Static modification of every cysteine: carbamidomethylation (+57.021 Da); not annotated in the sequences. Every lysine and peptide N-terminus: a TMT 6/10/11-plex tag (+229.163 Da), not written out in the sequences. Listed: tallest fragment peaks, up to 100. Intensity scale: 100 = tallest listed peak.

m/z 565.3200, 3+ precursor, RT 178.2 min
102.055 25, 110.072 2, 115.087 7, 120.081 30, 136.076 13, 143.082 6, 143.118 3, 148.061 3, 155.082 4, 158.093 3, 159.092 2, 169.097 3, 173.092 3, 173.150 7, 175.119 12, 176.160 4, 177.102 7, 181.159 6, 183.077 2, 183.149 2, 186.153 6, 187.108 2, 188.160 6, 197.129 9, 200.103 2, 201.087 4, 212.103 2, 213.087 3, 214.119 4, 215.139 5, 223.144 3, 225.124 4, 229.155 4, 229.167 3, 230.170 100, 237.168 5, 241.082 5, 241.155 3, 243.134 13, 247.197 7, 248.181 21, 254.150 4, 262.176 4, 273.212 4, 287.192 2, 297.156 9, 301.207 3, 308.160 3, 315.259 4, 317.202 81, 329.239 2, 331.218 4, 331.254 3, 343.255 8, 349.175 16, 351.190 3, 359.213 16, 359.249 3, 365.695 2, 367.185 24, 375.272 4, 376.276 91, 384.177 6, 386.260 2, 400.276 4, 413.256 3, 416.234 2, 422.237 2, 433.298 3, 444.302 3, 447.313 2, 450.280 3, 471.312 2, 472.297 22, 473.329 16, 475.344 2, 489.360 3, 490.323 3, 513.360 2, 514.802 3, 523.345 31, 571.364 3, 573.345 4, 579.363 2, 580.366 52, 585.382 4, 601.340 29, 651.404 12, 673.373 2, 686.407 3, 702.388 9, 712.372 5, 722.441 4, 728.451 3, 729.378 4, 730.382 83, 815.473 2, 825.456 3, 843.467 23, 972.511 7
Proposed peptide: ELEELEAAGFK
Est. probability: 99%
PTMs: only the fixed ones | Elemental formula: C71[13C]8H126N14[15N]2O24 | Explained intensity: 60% | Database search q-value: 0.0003 | Protein: Uncharacterized protein (EMIHUDRAFT_447960, R1DUH6) | Measured neutral mass: 1692.938 Da
Peak labels: 102.055 -> E immonium | 115.087 -> AA-CO internal | 120.081 -> F immonium | 143.082 -> AA internal | 173.092 -> EA-CO internal | 183.077 -> EA-H2O internal | 200.103 -> AAG internal | 201.087 -> EA internal | 215.139 -> LE-CO internal | 225.124 -> LE-H2O internal | 230.170 -> intact tag | 243.134 -> LE internal | 262.176 -> y2²⁺ | 331.218 -> a1 | 359.213 -> b1 | 359.249 -> y1-NH3 | 376.276 -> y1 | 444.302 -> a2 | 472.297 -> b2 | 523.345 -> y2 | 573.345 -> a3 | 580.366 -> y3 | 601.340 -> b3 | 651.404 -> y4 | 702.388 -> a4 | 712.372 -> b4-H2O | 722.441 -> y5 | 730.382 -> b4 | 815.473 -> a5 | 825.456 -> b5-H2O | 843.467 -> b5 | 972.511 -> b6

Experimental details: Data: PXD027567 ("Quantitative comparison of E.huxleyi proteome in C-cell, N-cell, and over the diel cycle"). The sample originates from Emiliania huxleyi. The sample was digested using trypsin. The peptide ions were fragmented by HCD; the mass spectrometer was Q Exactive HF.